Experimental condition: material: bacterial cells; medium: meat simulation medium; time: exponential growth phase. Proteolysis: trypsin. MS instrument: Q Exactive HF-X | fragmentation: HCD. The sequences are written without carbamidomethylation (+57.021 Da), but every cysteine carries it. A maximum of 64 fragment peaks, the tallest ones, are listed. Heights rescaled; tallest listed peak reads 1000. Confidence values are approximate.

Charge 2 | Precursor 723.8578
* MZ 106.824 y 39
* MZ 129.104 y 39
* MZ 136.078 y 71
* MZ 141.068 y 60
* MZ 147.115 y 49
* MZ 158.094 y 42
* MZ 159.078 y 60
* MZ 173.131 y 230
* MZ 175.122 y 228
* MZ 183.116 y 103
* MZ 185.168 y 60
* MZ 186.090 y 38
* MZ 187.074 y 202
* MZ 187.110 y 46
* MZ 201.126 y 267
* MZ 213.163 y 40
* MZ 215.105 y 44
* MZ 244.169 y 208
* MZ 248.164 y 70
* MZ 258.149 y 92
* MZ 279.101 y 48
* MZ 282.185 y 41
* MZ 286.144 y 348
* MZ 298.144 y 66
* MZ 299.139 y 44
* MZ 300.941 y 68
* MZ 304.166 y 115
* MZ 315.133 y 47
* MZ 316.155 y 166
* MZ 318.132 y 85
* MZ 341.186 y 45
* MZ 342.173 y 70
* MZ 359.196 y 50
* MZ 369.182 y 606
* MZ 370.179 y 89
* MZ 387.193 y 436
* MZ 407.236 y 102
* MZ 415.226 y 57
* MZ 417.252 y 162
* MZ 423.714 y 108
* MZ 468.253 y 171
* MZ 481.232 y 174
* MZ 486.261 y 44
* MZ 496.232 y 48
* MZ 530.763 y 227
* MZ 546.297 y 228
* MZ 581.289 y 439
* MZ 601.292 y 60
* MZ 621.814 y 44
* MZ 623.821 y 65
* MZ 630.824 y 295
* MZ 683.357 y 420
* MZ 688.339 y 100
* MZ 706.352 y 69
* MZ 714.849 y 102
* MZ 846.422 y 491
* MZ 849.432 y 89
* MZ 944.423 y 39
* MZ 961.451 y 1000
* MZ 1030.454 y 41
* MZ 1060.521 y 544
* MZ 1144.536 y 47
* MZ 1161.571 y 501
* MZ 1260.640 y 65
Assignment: ADVTVDYHEIER
Match probability: 0.99
PTMs: none
Formula: C62H95N17O23
Theoretical neutral mass: 1445.6787 Da
Error: +15.5 ppm
Explained intensity: 85%
Bonds covered: 11 of 11
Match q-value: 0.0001
Precursor neutral mass: 1445.701 Da
Order not shown by the fragments: none
What each peak is:
136.078 → immonium Y
158.094 → y1-NH3
159.078 → a2
173.131 → VT-CO internal
175.122 → y1
183.116 → VT-H2O internal
187.074 → b2
187.110 → DV-CO internal
201.126 → VT internal
215.105 → DV internal
258.149 → a3
279.101 → DY internal
286.144 → b3
298.144 → DVT-H2O internal
304.166 → y2
316.155 → DVT internal
359.196 → a4
369.182 → b4-H2O
387.193 → b4
415.226 → DVTV internal
417.252 → y3
423.714 → y6 2+
468.253 → b5-H2O
481.232 → y7 2+
486.261 → b5
530.763 → y8 2+
546.297 → y4
581.289 → y9 2+
601.292 → b6
621.814 → y10-H2O 2+
630.824 → y10 2+
683.357 → y5
688.339 → y11 2+
714.849 → p-H2O 2+
846.422 → y6
944.423 → y7-NH3
961.451 → y7
1030.454 → b9
1060.521 → y8
1144.536 → y9-NH3
1161.571 → y9
1260.640 → y10